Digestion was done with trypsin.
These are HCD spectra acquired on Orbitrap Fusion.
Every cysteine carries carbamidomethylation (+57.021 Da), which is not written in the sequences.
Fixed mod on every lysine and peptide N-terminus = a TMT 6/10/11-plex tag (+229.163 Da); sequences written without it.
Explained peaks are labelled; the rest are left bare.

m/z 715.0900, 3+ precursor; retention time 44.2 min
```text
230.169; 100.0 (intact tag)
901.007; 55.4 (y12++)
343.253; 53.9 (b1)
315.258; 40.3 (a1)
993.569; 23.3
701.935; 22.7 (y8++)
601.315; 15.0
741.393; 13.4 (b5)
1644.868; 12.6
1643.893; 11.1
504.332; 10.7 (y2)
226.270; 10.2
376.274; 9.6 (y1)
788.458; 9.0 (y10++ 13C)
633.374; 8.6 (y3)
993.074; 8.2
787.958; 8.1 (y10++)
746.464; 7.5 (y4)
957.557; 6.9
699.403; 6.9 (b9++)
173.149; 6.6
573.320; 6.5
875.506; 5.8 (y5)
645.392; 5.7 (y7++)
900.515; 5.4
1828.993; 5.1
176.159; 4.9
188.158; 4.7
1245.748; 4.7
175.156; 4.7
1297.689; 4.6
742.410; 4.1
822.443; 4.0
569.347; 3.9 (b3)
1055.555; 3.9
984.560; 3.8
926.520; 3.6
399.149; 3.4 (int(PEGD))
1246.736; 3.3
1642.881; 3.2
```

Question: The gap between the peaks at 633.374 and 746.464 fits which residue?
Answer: A residue mass of 113.084, that of leucine or isoleucine (L/I), matches the observed gap of 113.090.

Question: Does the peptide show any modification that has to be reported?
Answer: No, nothing to report.

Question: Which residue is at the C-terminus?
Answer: Lysine, i.e. K.

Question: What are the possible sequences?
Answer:
1) LPEGDLGKEIEQK: 99%

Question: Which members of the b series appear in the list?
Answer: b1, b3, b5 and b9.

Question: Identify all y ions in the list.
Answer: y1, y2, y3, y4, y5, y7, y8, y10 and y12.